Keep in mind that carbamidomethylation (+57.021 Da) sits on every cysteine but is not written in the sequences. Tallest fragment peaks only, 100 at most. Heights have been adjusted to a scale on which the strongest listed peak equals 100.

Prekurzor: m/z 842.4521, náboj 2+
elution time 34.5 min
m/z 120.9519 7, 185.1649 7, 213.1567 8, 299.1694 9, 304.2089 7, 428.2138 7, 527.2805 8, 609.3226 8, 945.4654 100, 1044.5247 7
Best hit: VLENALVPPMGESTVK
How sure: strong
Competing matches: none close
Theoretical neutral mass: 1682.8913 Da
Precursor error: -1.0 ppm
Explained intensity: 87%
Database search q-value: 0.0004
Precursor neutral mass: 1682.890 Da
Assignments: 185.1649 a2, 213.1567 b2, 299.1694 internal-NAL, 428.2138 internal-LENA, 527.2805 b5, 945.4654 y9, 1044.5247 y10

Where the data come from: Protease used: trypsin. Measured on Q Exactive.